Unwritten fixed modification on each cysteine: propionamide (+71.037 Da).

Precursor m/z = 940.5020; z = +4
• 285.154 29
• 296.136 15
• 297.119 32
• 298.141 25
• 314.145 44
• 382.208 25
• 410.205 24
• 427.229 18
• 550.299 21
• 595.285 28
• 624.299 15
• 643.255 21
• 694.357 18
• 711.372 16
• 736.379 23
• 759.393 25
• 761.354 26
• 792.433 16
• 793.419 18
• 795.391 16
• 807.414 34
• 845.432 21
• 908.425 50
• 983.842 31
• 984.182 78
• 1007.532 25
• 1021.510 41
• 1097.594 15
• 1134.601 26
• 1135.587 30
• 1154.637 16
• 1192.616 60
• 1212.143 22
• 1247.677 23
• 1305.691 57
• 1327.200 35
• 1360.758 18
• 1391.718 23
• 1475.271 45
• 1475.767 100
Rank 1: QNALQGVVPAETEDLNVEHLQLLLLIFHNFSEK
Conf.: 90%
Lower-ranked matches: n/a
Modifications: none
Chemical formula: C170H268N44O52
Calculated monoisotopic mass: 3757.9679 Da
Error: +2.9 ppm
Protein match: Ubiquitin protein ligase E3 component n-recognin 4 (UBR4, A0AAA9TU63)
Order not fixed by the main ion series: Q1-A3, Q5-V7, P9-L15, N16-L22, N29-K33
Matched peaks: 285.154 [QGV internal], 296.136 [b3-H2O], 297.119 [b3-NH3], 298.141 [PAE internal], 314.145 [b3], 410.205 [b4-NH3], 427.229 [b4], 595.285 [b6-NH3], 624.299 [y5], 643.255 [PAETED internal], 694.357 [b7-NH3], 711.372 [b7], 761.354 [y6], 792.433 [b8-H2O], 793.419 [b8-NH3], 908.425 [y7], 983.842 [y25^3], 984.182 [y25^3 isotope], 1021.510 [y8], 1097.594 [y18^2], 1134.601 [y9], 1247.677 [y10], 1360.758 [y11], 1475.271 [y25^2], 1475.767 [y25^2 isotope]

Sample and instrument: Organism: Bos taurus. Conditions of this sample: strain: German Holstein; material: kidney cortex and medulla; medium: total mixed ration, 15% crude protein. Cleaved with trypsin. These spectra were measured on Q Exactive HF.